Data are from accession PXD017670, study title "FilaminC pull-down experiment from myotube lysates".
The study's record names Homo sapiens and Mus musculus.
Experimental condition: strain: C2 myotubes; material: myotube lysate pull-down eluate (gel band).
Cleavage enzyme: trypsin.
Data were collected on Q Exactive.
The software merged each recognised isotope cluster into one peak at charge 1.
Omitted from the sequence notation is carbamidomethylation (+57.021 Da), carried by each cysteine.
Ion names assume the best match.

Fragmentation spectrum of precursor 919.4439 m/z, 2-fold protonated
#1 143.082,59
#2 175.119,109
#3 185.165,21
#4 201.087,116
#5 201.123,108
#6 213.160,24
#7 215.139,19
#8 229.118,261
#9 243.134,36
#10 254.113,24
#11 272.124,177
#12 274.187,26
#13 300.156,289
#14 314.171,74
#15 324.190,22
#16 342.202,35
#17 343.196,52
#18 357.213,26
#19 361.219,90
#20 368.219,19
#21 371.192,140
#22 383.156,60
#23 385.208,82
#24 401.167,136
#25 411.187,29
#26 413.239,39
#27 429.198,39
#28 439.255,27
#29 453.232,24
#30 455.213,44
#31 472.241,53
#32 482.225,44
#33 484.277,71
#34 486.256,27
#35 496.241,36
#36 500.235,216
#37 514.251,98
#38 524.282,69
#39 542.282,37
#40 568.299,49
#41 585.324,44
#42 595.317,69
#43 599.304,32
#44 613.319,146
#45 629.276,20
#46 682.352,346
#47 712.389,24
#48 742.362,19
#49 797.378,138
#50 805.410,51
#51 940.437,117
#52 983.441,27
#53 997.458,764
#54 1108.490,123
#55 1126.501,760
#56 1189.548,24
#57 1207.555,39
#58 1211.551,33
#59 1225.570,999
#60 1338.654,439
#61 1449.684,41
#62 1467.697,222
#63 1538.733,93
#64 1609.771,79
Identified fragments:
- 175.119: y1
- 274.187: y2
- 361.219: y3
- 524.282: y4
- 595.317: y5
- 682.352: y6
- 797.378: y7
- 940.437: y8
- 997.458: y9
- 1126.501: y10
- 1225.570: y11
- 1338.654: y12
- 1467.697: y13
- 1538.733: y14
- 1609.771: y15
- 229.118: b2
- 300.156: b3
- 371.192: b4
- 500.235: b5
- 613.319: b6
- 712.389: b7
- 1108.490: y10-H2O
- 1207.555: y11-H2O
- 1449.684: y13-H2O
- 482.225: b5-H2O
- 201.123: a2
- 343.196: a4
- 472.241: a5
- 585.324: a6
- 143.082: internal AA
- 185.165: internal IV-CO
- 201.087: internal EA
- 213.160: internal IV
- 215.139: internal EI-CO
- 243.134: internal EI
- 254.113: internal EAA-H2O
- 272.124: internal EAA
- 314.171: internal AEI
- 324.190: internal EIV-H2O
- 342.202: internal EIV
- 385.208: internal AAEI
- 401.167: internal EAAE
- 413.239: internal AEIV
- 429.198: internal VEGE(+14.02)
Peptide call: VEAAEIVEGE(+14.02)DSAYSVR
Est. probability: 90%
Precursor error: -0.5 ppm
Matched intensity: 90%
Bond coverage: 15 of 16
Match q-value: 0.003
Protein's organism: Homo sapiens
Observed mass: 1836.873 Da
Residues the ladder does not order: V1-E2